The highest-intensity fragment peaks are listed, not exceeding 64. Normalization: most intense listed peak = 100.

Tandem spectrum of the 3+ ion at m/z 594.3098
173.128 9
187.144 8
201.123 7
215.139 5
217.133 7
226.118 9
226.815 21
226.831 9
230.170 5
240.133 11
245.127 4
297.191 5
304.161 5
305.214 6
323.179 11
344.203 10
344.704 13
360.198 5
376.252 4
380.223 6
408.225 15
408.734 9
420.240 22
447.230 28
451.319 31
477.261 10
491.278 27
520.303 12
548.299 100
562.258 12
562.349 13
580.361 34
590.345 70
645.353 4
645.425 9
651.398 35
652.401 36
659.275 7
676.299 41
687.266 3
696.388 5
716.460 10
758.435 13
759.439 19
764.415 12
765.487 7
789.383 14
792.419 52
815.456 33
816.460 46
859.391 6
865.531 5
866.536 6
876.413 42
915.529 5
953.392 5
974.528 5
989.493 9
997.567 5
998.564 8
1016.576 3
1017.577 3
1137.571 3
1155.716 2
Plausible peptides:
#1 [TMTpro]-N[Deamidated]GAPFISINDSGGAR (almost certain, 99%)
Mods: a TMTpro tag on the N-terminus and deamidation on N1 | Theoretical neutral mass: 1779.9076 Da | Mass error: -0.0 ppm | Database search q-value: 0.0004 | Taxon: Bdellovibrio bacteriovorus | Measured neutral mass: 1779.908 Da | Order taken from the database: G12-R15
Annotation:
m/z 226.118: int(GAP)
m/z 305.214: cleaved tag
m/z 360.198: y4
m/z 420.240: b1
m/z 447.230: y5
m/z 477.261: b2
m/z 520.303: a3
m/z 548.299: b3
m/z 562.258: y6
m/z 645.353: b4
m/z 659.275: y7-NH3
m/z 676.299: y7
m/z 789.383: y8
m/z 792.419: b5
m/z 859.391: y9-NH3
m/z 876.413: y9
m/z 974.528: b7-H2O
m/z 989.493: y10

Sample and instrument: Digestion of the proteins employed trypsin. The measurements were made on Orbitrap Fusion Lumos.